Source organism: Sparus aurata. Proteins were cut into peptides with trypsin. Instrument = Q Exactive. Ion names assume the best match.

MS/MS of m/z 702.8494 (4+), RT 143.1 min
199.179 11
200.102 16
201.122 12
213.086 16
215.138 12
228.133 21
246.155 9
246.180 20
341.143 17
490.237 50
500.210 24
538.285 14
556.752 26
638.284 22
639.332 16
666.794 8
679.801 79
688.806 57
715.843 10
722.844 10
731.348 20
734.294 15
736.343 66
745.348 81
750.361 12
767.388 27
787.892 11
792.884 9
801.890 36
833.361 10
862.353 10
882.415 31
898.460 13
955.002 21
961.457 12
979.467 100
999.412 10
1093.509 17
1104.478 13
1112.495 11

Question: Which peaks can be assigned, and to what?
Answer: 213.086 internal PD | 215.138 internal LT | 228.133 internal LN | 246.180 y2 | 341.143 internal PDQ | 490.237 y8 2+ | 500.210 b8 2+ | 538.285 y4 | 556.752 b9 2+ | 638.284 b10 2+ | 639.332 y5 | 679.801 b11-H2O 2+ | 688.806 b11 2+ | 734.294 internal PDQTYE | 736.343 b12-H2O 2+ | 745.348 b12 2+ | 750.361 y6-NH3 | 767.388 y6 | 792.884 b13-H2O 2+ | 801.890 b13 2+ | 862.353 b7 | 882.415 y7 | 961.457 y8-H2O | 979.467 y8 | 999.412 b8 | 1093.509 y9 | 1112.495 b9

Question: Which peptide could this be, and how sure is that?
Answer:
* C[Carbamidomethyl]KDDELTHIYTLILNPDQTYEVK | 99%

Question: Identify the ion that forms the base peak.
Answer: The peak at m/z 979.467 is y8: the last 8 residues (PDQTYEVK), charge 1+.

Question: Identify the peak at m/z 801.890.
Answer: m/z 801.890 corresponds to b13 2+, i.e. the first 13 residues (CKDDELTHIYTLI), charge 2+.